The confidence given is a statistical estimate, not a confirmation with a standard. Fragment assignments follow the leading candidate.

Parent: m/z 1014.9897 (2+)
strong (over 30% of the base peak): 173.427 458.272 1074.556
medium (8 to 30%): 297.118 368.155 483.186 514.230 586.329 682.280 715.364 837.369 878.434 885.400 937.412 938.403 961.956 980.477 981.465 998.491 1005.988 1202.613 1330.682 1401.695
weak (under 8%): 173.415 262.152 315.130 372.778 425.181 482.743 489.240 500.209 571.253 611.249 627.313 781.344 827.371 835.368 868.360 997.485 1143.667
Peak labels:
y2 +SR	262.152
y4 +PV	458.272
y5 +Q	586.329
y6 +E	715.364
y7 +Y	878.434
y9 +PV	1074.556
y10 +Q	1202.613
y11 +Q	1330.682
y12 +A	1401.695
b5	500.209
b8 +QAQ	827.371
b3-NH3	297.118
b4-NH3	368.155
b5-NH3	483.186
b6-NH3	611.249
b7-NH3	682.280
b9-H2O	937.412
b9-NH3	938.403
precursor-H2O^2+	1005.988
internal QAD	315.130
Likeliest peptide: QGQADQAQQPVYEQPVSR (prob. 99%)
Mods: none | Molecular formula: C85H133N27O31 | Theoretical neutral mass: 2027.9661 Da | Matched intensity: 63% | Bond coverage: 10 of 17 | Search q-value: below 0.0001 | Precursor neutral mass: 2027.965 Da

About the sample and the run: Recorded for this sample: material: cell lysate; treatment: vehicle (DMSO); time: 4 h. The proteins had been digested by trypsin. Spectra were acquired on Orbitrap Fusion.